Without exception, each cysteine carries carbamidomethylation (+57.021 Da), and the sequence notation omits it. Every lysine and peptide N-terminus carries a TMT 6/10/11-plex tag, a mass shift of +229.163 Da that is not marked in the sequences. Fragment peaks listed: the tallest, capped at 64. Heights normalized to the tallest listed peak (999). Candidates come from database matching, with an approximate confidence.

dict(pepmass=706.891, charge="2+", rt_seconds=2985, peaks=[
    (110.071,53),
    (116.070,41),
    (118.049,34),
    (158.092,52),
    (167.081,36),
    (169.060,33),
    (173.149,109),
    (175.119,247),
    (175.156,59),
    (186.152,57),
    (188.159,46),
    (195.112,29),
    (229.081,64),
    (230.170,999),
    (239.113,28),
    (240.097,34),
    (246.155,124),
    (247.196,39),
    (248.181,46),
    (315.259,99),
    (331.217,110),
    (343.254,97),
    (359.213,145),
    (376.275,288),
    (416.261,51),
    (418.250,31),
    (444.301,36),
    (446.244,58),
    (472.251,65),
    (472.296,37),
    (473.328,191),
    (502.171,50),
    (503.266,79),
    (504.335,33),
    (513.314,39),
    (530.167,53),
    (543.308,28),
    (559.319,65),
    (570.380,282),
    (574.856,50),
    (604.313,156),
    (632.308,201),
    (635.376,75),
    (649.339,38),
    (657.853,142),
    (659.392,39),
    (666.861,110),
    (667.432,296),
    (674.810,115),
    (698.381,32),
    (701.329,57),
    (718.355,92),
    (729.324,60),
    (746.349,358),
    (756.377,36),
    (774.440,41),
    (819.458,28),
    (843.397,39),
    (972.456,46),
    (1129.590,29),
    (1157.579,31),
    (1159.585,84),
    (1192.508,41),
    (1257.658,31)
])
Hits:
#1 ESGENPPPK	firm, 99%
Mods: only the fixed ones; Monoisotopic mass: 1411.7713 Da; Intensity explained: 55%; Backbone bonds with an ion: 8 of 8; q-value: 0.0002; Source protein: Chromosome-associated kinesin KIF4A (KIF4A, O95239); Taxon: Homo sapiens
What each peak is: 230.170 = cleaved tag, 746.349 = b5, 667.432 = y4, 376.275 = y1, 570.380 = y3, 632.308 = b4, 473.328 = y2, 604.313 = a4, 359.213 = b1, 331.217 = a1, 718.355 = a5, 503.266 = b3, 729.324 = b5-NH3, 446.244 = b2, 843.397 = b6, 698.381 = prec-NH3 2+, 418.250 = a2

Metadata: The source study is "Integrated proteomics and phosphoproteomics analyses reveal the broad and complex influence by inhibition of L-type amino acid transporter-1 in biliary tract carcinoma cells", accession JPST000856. The biological material was derived from Homo sapiens. Sample conditions: strain: KKU-055; material: biliary tract cancer cells; extract: whole proteome. Proteolysis was carried out with trypsin. Recorded on Q Exactive.